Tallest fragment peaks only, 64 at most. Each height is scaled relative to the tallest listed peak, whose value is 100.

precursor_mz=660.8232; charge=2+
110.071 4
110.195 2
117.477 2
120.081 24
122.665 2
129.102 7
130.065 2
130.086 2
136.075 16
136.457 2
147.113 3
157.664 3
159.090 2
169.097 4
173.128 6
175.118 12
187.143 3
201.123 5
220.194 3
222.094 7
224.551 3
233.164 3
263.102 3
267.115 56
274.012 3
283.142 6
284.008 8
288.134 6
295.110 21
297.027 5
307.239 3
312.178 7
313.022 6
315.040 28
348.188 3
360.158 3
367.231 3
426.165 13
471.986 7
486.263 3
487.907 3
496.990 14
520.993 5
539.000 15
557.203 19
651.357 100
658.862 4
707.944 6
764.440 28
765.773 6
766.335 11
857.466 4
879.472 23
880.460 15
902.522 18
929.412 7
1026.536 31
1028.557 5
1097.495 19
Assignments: 175.118 (y1 +R); 312.178 (y2 +H); 651.357 (y5 +PLE); 764.440 (y6 +I); 879.472 (y7 +D); 1026.536 (y8 +F); 295.110 (b2 +MY); 557.203 (b4 +FD); 267.115 (a2); 263.102 (int FD); 426.165 (int YFD); 110.071 (H immonium); 120.081 (F immonium); 136.075 (Y immonium)
Sequence: MYFDIPLEHR
Assignment confidence: 99%
Mods: none | Monoisotopic mass: 1319.6332 Da | Intensity explained: 57% | From protein: Factor associated with metabolism and energy (CCDC198, Q9NVL8) | Location: 79-88 | Order not fixed by the main ion series: M1-Y2, P6-E8

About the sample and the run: In terms of species, the sample is from Homo sapiens. The spectra were recorded with HCD fragmentation.